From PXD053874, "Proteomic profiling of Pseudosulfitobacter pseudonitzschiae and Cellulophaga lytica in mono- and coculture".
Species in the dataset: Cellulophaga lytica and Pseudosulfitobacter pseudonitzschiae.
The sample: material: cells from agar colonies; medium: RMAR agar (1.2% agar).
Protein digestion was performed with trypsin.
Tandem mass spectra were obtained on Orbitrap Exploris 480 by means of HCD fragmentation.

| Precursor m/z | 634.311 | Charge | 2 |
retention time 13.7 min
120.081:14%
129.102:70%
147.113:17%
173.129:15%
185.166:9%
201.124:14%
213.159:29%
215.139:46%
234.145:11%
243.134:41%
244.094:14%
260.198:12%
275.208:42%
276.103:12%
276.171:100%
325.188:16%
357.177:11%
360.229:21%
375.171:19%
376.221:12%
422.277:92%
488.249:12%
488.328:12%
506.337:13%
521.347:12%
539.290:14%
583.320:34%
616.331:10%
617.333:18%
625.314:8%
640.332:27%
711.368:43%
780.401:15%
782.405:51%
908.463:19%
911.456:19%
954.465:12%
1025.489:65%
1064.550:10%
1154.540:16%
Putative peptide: IENEAATYAASK
Conf.: 99%
Alternative assignments: n/a
Molecular formula: C54H86N14O21 | Explained intensity: 43% | Bond coverage: 9 of 11 | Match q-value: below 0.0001 | Order not shown by the fragments: T7-Y8
Interpreted peaks: 129.10 -> y1-H2O; 147.11 -> y1; 215.14 -> a2; 234.15 -> y2; 243.13 -> b2; 357.18 -> b3; 376.22 -> y4; 625.31 -> parent-H2O 2+; 640.33 -> y6; 711.37 -> y7; 782.41 -> y8; 911.46 -> y9; 1025.49 -> y10; 1154.54 -> y11